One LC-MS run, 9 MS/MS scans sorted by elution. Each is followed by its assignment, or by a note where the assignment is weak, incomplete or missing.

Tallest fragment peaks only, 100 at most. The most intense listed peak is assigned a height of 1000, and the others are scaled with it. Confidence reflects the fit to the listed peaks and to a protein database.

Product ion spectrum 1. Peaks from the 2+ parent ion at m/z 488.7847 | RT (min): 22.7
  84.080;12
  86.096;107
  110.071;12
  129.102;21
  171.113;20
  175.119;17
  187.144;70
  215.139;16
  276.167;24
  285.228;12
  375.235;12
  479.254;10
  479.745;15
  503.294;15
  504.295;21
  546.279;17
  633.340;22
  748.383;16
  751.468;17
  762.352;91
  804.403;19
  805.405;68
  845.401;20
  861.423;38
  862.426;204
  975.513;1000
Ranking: none found
Precursor neutral mass: 975.555 Da

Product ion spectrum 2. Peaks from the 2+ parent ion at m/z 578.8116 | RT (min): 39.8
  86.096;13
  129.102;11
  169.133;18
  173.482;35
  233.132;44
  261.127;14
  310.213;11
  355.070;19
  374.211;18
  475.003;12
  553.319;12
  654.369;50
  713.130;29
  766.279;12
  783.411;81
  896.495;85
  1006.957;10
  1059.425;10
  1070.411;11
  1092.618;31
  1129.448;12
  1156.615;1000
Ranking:
#1 M[Oxidation]LLETGHRAL (confidence 90%)
Mods: oxidation on M1
Bond coverage: 4 of 9
Source protein: Cyclin-dependent kinase 2-interacting protein (CINP, Q9BW66)
Precursor neutral mass: 1155.609 Da
Labelled peaks: 86.10 (imm(L/I)); 233.13 (a2); 261.13 (b2); 310.21 (b3-CH4SO); 374.21 (b3); 553.32 (y5); 654.37 (y6); 783.41 (y7); 896.50 (y8); 1156.62 (p)

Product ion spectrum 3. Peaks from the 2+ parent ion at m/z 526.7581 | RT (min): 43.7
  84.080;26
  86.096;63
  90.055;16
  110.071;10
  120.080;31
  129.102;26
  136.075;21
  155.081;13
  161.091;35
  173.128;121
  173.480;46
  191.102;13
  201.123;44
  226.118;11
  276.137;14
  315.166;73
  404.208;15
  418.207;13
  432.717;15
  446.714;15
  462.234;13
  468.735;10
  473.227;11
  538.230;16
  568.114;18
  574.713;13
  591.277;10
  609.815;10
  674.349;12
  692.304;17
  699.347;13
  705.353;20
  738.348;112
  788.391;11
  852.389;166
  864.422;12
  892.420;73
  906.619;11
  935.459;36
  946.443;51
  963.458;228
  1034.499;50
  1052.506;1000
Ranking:
#1 SLM[Oxidation]KDFPGAA (confidence 98%)
Mods: oxidation on M3
Bond coverage: 7 of 9
Source protein: Band 4.1-like protein 2 (EPB41L2, O43491)
Precursor neutral mass: 1051.502 Da
Labelled peaks: 84.08 (imm(K-NH3)); 86.10 (imm(L/I)); 90.06 (y1); 120.08 (imm(F)); 155.08 (internal-PG); 161.09 (y2); 173.13 (a2); 201.12 (b2); 226.12 (internal-PGA); 276.14 (internal-M[Oxidation]K); 315.17 (y4); 418.21 (b7(2+)); 446.71 (b8(2+)); 462.23 (y5); 473.23 (b9-H2O(2+)); 538.23 (internal-M[Oxidation]KDF); 591.28 (b5); 674.35 (b6-CH4SO); 705.35 (y7); 738.35 (b6); 788.39 (y8-CH4SO); 852.39 (y8); 864.42 (a8); 892.42 (b8); 935.46 (a9); 963.46 (b9); 1052.51 (p)

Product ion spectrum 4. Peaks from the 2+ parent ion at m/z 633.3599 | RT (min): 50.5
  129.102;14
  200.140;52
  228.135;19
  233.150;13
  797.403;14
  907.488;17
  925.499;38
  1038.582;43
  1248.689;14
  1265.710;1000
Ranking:
#1 NLLKDKGYTTL (confidence 90%)
Mods: none
Bond coverage: 4 of 10
Source protein: Unconventional myosin-X (MYO10, Q9HD67)
Precursor neutral mass: 1264.705 Da
Labelled peaks: 200.14 (a2); 228.14 (b2); 233.15 (y2); 797.40 (y7); 907.49 (y8-H2O); 925.50 (y8); 1038.58 (y9); 1265.71 (p)

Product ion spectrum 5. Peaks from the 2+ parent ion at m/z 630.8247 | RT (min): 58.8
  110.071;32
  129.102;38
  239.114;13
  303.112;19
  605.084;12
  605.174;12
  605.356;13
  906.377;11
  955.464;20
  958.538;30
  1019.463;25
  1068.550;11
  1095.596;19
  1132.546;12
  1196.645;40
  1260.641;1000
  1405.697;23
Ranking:
#1 KLLNDNIFHM[Oxidation] (confidence 90%)
Mods: oxidation on M10
Bond coverage: 5 of 9
Source protein: Retinoblastoma-associated protein (RB1, P06400)
Precursor neutral mass: 1259.635 Da
Labelled peaks: 110.07 (imm(H)); 239.11 (y2-CH4SO); 303.11 (y2); 906.38 (y7); 955.46 (y8-CH4SO); 958.54 (b8); 1019.46 (y8); 1068.55 (y9-CH4SO); 1095.60 (b9); 1132.55 (y9); 1260.64 (p)

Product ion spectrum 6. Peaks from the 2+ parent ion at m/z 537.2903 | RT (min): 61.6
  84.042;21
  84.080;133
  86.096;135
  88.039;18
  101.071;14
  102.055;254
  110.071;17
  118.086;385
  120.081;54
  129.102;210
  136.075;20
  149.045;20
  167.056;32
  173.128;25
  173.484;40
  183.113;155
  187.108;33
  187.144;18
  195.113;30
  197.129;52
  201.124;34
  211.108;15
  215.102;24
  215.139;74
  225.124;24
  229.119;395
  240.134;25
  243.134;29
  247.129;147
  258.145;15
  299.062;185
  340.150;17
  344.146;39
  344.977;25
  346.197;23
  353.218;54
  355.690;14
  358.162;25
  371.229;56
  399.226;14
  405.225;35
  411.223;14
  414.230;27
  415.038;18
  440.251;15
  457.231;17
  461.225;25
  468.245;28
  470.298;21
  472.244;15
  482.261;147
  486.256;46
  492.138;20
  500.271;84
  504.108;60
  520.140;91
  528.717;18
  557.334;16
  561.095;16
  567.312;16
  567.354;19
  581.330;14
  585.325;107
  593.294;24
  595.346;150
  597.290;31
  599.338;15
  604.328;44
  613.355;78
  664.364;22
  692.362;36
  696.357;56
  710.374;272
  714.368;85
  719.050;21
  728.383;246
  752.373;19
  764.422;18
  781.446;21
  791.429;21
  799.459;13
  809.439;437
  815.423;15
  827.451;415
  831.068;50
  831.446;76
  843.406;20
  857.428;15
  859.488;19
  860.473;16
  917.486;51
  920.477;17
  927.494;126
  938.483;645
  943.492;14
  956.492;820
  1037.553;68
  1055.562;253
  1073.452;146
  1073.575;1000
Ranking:
#1 ELKEIDVEV (confidence 98%)
Mods: none
Bond coverage: 7 of 8
Source protein: Pyruvate dehydrogenase E1 component subunit alpha, somatic form, mitochondrial (PDHA1, P08559)
Precursor neutral mass: 1072.566 Da
Labelled peaks: 84.08 (imm(K-NH3)); 86.10 (imm(L/I)); 88.04 (imm(D)); 102.06 (a1); 118.09 (y1); 187.11 (internal-DV-CO); 215.10 (internal-DV); 215.14 (a2); 225.12 (b2-H2O); 229.12 (y2-H2O); 240.13 (internal-KE-H2O); 243.13 (b2); 247.13 (y2); 258.15 (internal-KE); 340.15 (internal-EID-H2O); 344.15 (internal-DVE); 346.20 (y3); 353.22 (b3-H2O); 355.69 (b6-H2O(2+)); 358.16 (internal-EID); 371.23 (b3); 405.23 (b7-H2O(2+)); 414.23 (b7(2+)); 457.23 (internal-EIDV); 461.23 (y4); 482.26 (b4-H2O); 486.26 (internal-KEID); 500.27 (b4); 595.35 (b5-H2O); 613.36 (b5); 710.37 (b6-H2O); 728.38 (b6); 799.46 (a7); 809.44 (b7-H2O); 827.45 (b7); 831.45 (y7); 938.48 (b8-H2O); 956.49 (b8); 1073.58 (p)

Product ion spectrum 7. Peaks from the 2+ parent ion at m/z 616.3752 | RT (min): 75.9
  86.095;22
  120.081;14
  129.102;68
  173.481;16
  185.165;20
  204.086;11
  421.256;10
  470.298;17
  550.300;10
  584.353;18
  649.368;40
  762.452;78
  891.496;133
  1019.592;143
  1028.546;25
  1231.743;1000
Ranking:
#1 VLKEIVERVF (confidence 99%)
Mods: none
Bond coverage: 6 of 9
Source protein: Caprin-1 (CAPRIN1, Q14444)
Precursor neutral mass: 1230.736 Da
Labelled peaks: 86.10 (imm(L/I)); 120.08 (imm(F)); 185.17 (a2); 421.26 (y3); 470.30 (b4); 550.30 (y4); 649.37 (y5); 762.45 (y6); 891.50 (y7); 1019.59 (y8); 1231.74 (p)

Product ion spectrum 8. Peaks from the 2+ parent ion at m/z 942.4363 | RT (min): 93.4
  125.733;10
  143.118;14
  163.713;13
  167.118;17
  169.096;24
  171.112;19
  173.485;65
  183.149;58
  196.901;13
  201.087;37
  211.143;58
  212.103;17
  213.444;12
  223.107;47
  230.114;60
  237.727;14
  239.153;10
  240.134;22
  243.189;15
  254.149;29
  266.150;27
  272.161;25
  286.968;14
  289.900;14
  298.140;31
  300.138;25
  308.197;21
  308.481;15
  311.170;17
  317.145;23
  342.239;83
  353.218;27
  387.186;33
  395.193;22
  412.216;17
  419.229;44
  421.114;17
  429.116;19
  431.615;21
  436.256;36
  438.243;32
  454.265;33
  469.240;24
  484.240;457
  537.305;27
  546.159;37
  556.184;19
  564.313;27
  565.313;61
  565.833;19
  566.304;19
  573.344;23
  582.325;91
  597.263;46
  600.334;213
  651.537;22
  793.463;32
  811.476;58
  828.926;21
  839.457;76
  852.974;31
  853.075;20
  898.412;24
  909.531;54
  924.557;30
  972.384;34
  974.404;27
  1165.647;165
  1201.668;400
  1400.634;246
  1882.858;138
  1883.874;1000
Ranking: not identified
Precursor neutral mass: 1882.858 Da

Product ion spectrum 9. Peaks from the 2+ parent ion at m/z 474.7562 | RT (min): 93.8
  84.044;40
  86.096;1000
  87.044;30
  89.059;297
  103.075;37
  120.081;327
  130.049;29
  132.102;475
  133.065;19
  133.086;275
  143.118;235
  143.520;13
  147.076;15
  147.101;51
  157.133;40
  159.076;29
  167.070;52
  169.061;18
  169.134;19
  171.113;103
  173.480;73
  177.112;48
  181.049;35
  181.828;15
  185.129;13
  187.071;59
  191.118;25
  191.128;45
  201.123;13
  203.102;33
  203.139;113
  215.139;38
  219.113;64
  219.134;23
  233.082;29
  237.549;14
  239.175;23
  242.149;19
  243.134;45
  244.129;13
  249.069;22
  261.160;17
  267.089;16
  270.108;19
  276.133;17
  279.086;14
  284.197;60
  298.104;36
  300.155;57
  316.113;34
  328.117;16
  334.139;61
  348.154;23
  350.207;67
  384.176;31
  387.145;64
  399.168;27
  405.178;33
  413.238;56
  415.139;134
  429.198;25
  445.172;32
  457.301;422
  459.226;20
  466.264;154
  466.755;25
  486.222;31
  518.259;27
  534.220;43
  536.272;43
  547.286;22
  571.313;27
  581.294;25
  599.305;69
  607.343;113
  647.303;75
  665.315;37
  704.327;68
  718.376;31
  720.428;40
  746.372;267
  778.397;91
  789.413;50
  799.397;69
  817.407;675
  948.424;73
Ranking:
#1 GIIEGEFAI (confidence 95%)
Mods: none
Bond coverage: 6 of 8
Source protein: Fanconi anemia group M protein (FANCM, Q8IYD8)
Precursor neutral mass: 947.498 Da
Labelled peaks: 84.04 (imm(E-H2O)); 86.10 (imm(L/I)); 120.08 (imm(F)); 132.10 (y1); 143.12 (a2); 159.08 (internal-EG-CO); 169.06 (internal-EG-H2O); 171.11 (b2); 185.13 (y2-H2O); 187.07 (internal-EG); 191.12 (internal-FA-CO); 203.14 (y2); 215.14 (internal-IE-CO); 219.11 (internal-FA); 243.13 (internal-IE); 284.20 (b3); 298.10 (internal-EGE-H2O); 300.16 (internal-IEG); 316.11 (internal-EGE); 334.14 (internal-GEF); 348.15 (internal-EFA); 350.21 (y3); 405.18 (internal-GEFA); 413.24 (b4); 429.20 (internal-IEGE); 518.26 (y5-H2O); 536.27 (y5); 571.31 (a6); 581.29 (b6-H2O); 599.31 (b6); 647.30 (y6-H2O); 665.32 (y6); 718.38 (a7); 746.37 (b7); 778.40 (y7); 789.41 (a8); 799.40 (b8-H2O); 817.41 (b8)

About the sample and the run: The biological material was derived from Homo sapiens. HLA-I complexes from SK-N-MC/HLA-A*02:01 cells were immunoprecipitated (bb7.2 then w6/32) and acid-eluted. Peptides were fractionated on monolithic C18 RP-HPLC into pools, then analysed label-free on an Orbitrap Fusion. Recorded for this sample: run type: fraction series; strain: SK-N-MC expressing HLA-A*02:01; material: cells; health: Ewing sarcoma; treatment: untreated; extract: HLA class I peptides (bb7.2 immunoprecipitation); fraction: 10. These are peptides measured without any protease digest. MS used: Orbitrap Fusion.